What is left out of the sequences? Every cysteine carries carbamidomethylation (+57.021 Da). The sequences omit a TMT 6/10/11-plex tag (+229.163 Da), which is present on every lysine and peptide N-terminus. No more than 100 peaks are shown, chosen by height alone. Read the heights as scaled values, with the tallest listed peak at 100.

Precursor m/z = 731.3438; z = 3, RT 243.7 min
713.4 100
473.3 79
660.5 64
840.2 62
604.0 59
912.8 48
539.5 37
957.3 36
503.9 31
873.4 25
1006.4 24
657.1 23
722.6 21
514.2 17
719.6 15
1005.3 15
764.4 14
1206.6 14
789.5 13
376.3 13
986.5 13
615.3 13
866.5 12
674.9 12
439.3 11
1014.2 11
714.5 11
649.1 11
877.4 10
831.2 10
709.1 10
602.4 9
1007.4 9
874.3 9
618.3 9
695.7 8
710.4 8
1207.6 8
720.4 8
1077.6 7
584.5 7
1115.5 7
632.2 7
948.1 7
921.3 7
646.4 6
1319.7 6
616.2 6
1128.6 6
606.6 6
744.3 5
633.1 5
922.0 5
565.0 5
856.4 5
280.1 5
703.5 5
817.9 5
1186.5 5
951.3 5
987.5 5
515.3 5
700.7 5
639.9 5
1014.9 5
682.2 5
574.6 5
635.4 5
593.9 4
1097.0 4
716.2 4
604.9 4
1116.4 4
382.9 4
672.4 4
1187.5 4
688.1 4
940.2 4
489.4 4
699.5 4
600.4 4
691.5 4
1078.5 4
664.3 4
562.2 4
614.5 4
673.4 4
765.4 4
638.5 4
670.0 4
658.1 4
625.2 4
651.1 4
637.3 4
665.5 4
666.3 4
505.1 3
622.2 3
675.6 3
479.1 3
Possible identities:
- YQDQLEAEIEETYANF (fairly confident, 90%)
Mods: only the fixed ones
Elemental formula: C95[13C]4H143N20[15N]O35
Calculated mass: 2191.0160 Da
Mass error: -2.9 ppm
Specificity: one end was not made by the enzyme
Identified fragments: 280.1 = y2, 514.2 = y4, 615.3 = y5, 744.3 = y6, 873.4 = y7, 986.5 = y8, 1115.5 = y9, 1186.5 = y10, 764.4 = b4, 877.4 = b5, 439.3 = b5²⁺, 1006.4 = b6, 503.9 = b6²⁺, 1077.6 = b7, 539.5 = b7²⁺, 1206.6 = b8, 604.0 = b8²⁺, 1319.7 = b9, 660.5 = b9²⁺, 789.5 = b11²⁺, 840.2 = b12²⁺, 957.3 = b14²⁺, 1014.2 = b15²⁺, 856.4 = y7-NH3, 618.3 = b3-H2O, 831.2 = b12-H2O²⁺, 912.8 = b13-H2O²⁺, 1005.3 = b15-H2O²⁺, 515.3 = y4 iso1, 616.2 = y5 iso1, 765.4 = b4 iso1, 874.3 = y7 iso1, 987.5 = y8 iso1, 1007.4 = b6 iso1, 1078.5 = b7 iso1, 1116.4 = y9 iso1, 1187.5 = y10 iso1, 1207.6 = b8 iso1

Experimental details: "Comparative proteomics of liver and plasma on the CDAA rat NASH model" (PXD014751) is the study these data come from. The sample comes from Rattus norvegicus. The sample: strain: Han Wistar (RjHan:WI); time: 12 weeks on diet; diet: CDAA and CSAA animals mixed in one TMT plex. Protease for the digest: trypsin. Fragmentation was carried out by CID, with Orbitrap Fusion Lumos as the instrument. Low-resolution MS/MS; allow 0.5 m/z on fragment masses.